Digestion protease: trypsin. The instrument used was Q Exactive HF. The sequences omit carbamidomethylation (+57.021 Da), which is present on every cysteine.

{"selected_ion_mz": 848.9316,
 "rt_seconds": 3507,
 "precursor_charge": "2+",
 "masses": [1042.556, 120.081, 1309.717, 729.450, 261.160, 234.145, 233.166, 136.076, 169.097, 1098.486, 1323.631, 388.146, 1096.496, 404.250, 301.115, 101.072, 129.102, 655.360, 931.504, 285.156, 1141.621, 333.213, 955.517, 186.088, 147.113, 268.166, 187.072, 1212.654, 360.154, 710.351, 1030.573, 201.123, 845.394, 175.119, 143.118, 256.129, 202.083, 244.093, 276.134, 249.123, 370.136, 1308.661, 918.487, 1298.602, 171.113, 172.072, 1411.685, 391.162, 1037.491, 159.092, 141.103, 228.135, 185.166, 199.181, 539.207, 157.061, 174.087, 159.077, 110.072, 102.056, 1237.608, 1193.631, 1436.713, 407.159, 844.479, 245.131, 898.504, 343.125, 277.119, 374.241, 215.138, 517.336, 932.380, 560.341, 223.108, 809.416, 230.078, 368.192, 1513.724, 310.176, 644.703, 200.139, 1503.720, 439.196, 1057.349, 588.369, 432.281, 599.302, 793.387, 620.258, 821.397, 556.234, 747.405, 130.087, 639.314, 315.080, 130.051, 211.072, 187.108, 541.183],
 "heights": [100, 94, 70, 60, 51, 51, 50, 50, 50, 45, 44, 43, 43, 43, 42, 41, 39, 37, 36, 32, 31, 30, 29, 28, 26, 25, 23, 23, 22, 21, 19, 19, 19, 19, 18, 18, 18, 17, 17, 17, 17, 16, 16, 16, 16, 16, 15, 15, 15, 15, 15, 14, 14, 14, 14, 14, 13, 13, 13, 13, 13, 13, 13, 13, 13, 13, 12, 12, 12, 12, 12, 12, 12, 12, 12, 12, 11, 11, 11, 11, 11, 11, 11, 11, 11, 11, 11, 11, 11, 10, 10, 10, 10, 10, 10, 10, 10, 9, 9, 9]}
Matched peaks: 147.113 [y1 +K], 234.145 [y2 +S], 333.213 [y3 +V], 404.250 [y4 +A], 517.336 [y5 +I], 588.369 [y6 +A], 898.504 [y8 +FY], 955.517 [y9 +G], 1042.556 [y10 +S], 1141.621 [y11 +V], 1212.654 [y12 +A], 1309.717 [y13 +P], 655.360 [y13 2+], 187.072 [b2 +AD], 301.115 [b3 +N], 388.146 [b4 +S], 556.234 [b6 +PA], 129.102 [y1-H2O], 130.087 [y1-NH3], 370.136 [b4-H2O], 539.207 [b6-NH3], 159.077 [a2], 360.154 [a4], 256.129 [int SPA], 268.166 [int PAV], 439.196 [int GFYA], 120.081 [Imm-F], 136.076 [Imm-Y]
Peptide matches: {"ADNSPAVSGFYAIAVSK": "99%"}
Precursor error: +1.1 ppm | Share of listed intensity explained: 41% | Cleavages seen: 14 of 16 | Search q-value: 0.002 | Observed mass: 1695.849 Da | Residues the ladder does not order: A1-D2, F10-Y11